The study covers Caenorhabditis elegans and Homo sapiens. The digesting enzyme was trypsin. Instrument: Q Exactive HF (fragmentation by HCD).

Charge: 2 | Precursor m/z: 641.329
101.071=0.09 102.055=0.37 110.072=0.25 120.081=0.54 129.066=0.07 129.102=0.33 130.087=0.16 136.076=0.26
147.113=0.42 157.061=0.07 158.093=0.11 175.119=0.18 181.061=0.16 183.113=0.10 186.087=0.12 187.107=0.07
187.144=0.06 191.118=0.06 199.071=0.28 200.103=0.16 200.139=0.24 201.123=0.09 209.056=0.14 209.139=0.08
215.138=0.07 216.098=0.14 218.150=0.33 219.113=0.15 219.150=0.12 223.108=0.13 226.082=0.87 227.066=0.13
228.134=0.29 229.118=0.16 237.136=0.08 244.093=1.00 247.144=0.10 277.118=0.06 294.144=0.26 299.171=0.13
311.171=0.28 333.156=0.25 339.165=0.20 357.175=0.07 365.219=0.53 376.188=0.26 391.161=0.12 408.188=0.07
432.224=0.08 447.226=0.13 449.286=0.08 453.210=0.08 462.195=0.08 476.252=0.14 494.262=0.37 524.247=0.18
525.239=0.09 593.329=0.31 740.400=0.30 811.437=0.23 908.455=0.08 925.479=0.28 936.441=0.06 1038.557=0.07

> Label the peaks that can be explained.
[(244.093, "b2"), (226.082, "b2-18"), (120.081, "imm(F)"), (365.219, "y3"), (147.113, "y1"), (494.262, "y4"), (102.055, "a1"), (129.102, "y1-18"), (218.150, "y2"), (593.329, "y5"), (740.400, "y6"), (228.134, "int(NI)"), (925.479, "y8"), (376.188, "int(FVE)"), (333.156, "int(NAF)"), (200.139, "y2-18"), (811.437, "y7"), (339.165, "b3-18"), (524.247, "b5-18"), (229.118, "int(VE)"), (130.087, "y1-17"), (219.113, "int(AF)"), (216.098, "a2"), (476.252, "y4-18"), (447.226, "int(AFVE)"), (299.171, "int(INA)"), (227.066, "b2-17"), (186.087, "int(NA)"), (219.150, "int(FV-28)"), (158.093, "int(NA-28)"), (247.144, "int(FV)"), (201.123, "y2-17"), (453.210, "b4-18"), (908.455, "y8-17"), (432.224, "int(NAFV)"), (1038.557, "y9"), (357.175, "b3"), (277.118, "int(EF)"), (191.118, "int(AF-28)")]

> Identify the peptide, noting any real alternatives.
* ENINAFVEFAK - 99%